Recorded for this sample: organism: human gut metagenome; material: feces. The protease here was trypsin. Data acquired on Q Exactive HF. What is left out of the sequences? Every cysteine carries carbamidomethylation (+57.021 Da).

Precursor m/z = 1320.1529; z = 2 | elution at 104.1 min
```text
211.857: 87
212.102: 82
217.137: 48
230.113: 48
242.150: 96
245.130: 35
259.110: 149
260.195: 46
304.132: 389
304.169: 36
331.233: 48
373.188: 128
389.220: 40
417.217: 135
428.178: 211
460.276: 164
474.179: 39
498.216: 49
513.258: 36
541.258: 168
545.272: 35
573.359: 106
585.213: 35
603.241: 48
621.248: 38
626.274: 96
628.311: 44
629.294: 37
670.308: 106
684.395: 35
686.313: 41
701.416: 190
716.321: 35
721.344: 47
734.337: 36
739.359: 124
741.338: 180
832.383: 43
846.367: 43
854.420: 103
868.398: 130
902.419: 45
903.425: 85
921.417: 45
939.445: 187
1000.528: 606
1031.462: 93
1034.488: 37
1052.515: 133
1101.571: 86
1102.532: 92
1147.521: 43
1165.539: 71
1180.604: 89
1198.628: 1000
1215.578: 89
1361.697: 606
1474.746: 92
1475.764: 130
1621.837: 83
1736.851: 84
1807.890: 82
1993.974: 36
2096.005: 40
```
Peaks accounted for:
ion	m/z
QT-H2O internal	212.102
ML-CO internal	217.137
QT internal	230.113
LQ internal	242.150
ML internal	245.130
y2+	260.195
b3+	304.132
y3+	331.233
MLQ internal	373.188
a4+	389.220
b4+	417.217
PSDQ internal	428.178
y4+	460.276
PTPSD internal	498.216
PSDQI internal	541.258
b5+	545.272
y5+	573.359
PTPSDQ internal	626.274
b6-H2O+	628.311
b6-NH3+	629.294
y6-NH3+	684.395
b7-NH3+	686.313
y6+	701.416
b8+	832.383
b9+	903.425
y9+	1000.528
y10+	1101.571
b11-H2O+	1147.521
b11+	1165.539
y11-H2O+	1180.604
y11+	1198.628
y12+	1361.697
y14+	1621.837
b16+	1736.851
y16+	1807.890
y18+	1993.974
Interpretation: TAMLQTGEADFIYPTPSDQIEAIK
Confidence: 0.99
Modified residues: none | Monoisotopic mass: 2638.2836 Da | Intensity explained: 70% | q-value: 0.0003 | Measured neutral mass: 2638.291 Da